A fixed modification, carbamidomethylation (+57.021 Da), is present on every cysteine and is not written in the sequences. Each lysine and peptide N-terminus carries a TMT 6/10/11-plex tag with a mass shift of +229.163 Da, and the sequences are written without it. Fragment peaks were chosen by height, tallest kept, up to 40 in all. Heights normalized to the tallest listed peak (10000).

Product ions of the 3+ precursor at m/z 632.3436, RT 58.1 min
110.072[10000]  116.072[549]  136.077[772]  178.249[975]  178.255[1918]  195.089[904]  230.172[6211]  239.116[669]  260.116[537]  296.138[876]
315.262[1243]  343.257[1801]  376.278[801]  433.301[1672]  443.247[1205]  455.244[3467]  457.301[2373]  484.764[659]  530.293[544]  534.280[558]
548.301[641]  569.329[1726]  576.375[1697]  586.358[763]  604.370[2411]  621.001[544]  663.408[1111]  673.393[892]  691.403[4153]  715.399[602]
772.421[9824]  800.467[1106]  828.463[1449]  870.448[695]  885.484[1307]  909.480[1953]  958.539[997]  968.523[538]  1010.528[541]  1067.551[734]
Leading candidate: LNFSHGTHGEH(+15.99)GK (75%)
Neutral mass: 1894.009 Da
What each peak is:
376.278  y(1)
433.301  y(2)
586.358  y(3)
715.399  y(4)
772.421  y(5)
909.480  y(6)
455.244  y(6)^2
1010.528  y(7)
1067.551  y(8)
534.280  y(8)^2
343.257  b(1)
457.301  b(2)
604.370  b(3)
691.403  b(4)
828.463  b(5)
885.484  b(6)
443.247  b(6)^2
569.329  y(3)-NH3
673.393  b(4)-H2O
968.523  b(7)-H2O
484.764  b(7)-H2O^2
315.262  a(1)
576.375  a(3)
663.408  a(4)
800.467  a(5)
195.089  int HG
239.116  int TH
296.138  int HGT
110.072  H immonium
230.172  whole tag

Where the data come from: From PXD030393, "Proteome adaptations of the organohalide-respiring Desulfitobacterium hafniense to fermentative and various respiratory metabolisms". Sampled organism(s): Desulfitobacterium hafniense DCB-2. Experimental condition: strain: DCB-2; material: cells; extract: OFF-Gel peptide fraction; fraction: 10. The peptides result from digestion with trypsin. For these measurements the instrument was Orbitrap Fusion Lumos and fragmentation was done by HCD.